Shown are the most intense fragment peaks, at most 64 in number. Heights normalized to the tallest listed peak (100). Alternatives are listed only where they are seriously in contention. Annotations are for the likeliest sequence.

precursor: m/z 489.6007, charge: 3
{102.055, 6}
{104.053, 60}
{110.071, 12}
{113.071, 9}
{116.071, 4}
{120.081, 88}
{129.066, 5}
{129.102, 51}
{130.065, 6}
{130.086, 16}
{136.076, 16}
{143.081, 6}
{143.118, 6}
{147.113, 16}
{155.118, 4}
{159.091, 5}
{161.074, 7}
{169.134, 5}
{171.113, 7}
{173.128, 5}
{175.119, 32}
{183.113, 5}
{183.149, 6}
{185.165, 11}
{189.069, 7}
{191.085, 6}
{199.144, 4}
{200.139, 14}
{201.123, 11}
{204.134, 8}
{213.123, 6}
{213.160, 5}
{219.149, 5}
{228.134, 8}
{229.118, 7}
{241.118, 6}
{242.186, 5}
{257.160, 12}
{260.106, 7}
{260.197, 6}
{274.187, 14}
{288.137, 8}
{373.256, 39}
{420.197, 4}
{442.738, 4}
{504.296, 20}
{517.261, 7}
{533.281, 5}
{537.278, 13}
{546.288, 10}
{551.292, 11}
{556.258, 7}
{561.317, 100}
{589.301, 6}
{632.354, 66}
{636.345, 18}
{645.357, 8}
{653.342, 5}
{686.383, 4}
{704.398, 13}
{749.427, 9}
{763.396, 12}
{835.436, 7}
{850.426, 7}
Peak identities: 102.055 immonium E, 104.053 immonium M, 120.081 immonium F, 129.066 int AG, 161.074 int GM-CO, 175.119 y1+, 189.069 int GM, 199.144 int VV, 201.123 int EV-CO, 229.118 int EV, 242.186 b2+, 257.160 y2-NH3+, 260.106 int MAG, 274.187 y2+, 288.137 int GMV, 373.256 y3+, 504.296 y4+, 561.317 y5+, 632.354 y6+, 686.383 b6-H2O+, 704.398 b6+, 763.396 y7+, 835.436 b7+, 850.426 y8+
Candidate: LKEVFSMAGMVVR
Certainty: almost certain, 99%
Alternatives: n/a
Elemental formula: C65H111N17O17S2 | Precursor mass error: +1.2 ppm | Backbone bonds with an ion: 9 of 12 | Organism: Dicentrarchus labrax | Measured neutral mass: 1465.780 Da | Residues the ladder does not order: L1-K2, E3-F5

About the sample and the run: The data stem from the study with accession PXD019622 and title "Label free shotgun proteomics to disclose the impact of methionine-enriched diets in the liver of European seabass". The sample under study is from Dicentrarchus labrax. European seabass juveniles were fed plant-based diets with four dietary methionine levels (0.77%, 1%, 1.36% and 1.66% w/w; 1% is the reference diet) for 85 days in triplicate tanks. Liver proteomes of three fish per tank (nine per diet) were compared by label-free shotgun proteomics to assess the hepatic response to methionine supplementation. Sample details: material: liver; time: 85 days of feeding. Digestion of the proteins employed trypsin. Instrument: Q Exactive.